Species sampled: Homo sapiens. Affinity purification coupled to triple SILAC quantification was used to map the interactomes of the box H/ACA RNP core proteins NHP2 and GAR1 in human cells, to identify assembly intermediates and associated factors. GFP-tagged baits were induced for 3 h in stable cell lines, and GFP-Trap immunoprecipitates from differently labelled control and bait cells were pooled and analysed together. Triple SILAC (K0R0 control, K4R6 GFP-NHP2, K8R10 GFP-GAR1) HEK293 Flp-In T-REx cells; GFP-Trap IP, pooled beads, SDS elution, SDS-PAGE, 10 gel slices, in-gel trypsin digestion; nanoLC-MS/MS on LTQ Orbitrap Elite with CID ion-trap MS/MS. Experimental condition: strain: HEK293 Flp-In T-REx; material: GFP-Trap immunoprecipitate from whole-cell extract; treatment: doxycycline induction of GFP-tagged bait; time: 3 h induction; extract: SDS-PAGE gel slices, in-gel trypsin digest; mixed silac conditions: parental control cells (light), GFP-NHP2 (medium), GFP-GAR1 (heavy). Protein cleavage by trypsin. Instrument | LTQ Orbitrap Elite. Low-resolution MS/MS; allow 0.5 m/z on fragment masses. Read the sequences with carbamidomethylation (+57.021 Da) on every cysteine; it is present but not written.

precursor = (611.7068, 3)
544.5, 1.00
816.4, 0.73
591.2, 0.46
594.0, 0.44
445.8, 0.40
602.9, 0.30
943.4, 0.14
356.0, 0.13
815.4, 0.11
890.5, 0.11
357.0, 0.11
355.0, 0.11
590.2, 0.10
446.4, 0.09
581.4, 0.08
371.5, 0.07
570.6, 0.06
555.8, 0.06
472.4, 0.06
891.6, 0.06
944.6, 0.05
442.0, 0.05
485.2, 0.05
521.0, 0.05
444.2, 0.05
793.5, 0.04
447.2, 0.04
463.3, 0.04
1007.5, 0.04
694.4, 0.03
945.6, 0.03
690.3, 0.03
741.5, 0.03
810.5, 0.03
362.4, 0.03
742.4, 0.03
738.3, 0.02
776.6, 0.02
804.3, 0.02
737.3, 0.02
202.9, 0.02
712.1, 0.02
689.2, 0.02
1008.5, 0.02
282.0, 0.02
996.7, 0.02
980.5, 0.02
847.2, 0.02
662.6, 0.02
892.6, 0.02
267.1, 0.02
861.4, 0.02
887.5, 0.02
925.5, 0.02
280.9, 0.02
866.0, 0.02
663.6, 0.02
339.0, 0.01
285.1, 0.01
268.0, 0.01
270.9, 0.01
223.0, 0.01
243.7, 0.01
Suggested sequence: TTPLK(+8.01)PSPLPVIPDTIK(+8.01)
Conf.: 99%
Mods: a heavy SILAC label on K5 and a heavy SILAC label on K17 | Chemical formula: C73[13C]12H145N15[15N]4O24 | Theoretical neutral mass: 1832.0994 Da | Precursor mass error: -0.4 ppm | Explained intensity: 58% | Bond coverage: 6 of 16 | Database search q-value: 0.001 | From protein: E3 ubiquitin-protein ligase HUWE1 (HUWE1, Q7Z6Z7) | Location: 1927-1943 | Organism: Homo sapiens | Measured neutral mass: 1832.099 Da
Marked peaks:
- y5, 581.4
- y6, 694.4
- y7, 793.5
- y8, 890.5
- y8++, 445.8
- y11++, 594.0
- y15++, 816.4
- y15+++, 544.5
- b2, 202.9
- b9, 943.4
- b9++, 472.4
- b10++, 521.0
- b11++, 570.6
- y8 13C, 891.6
- b9 13C, 944.6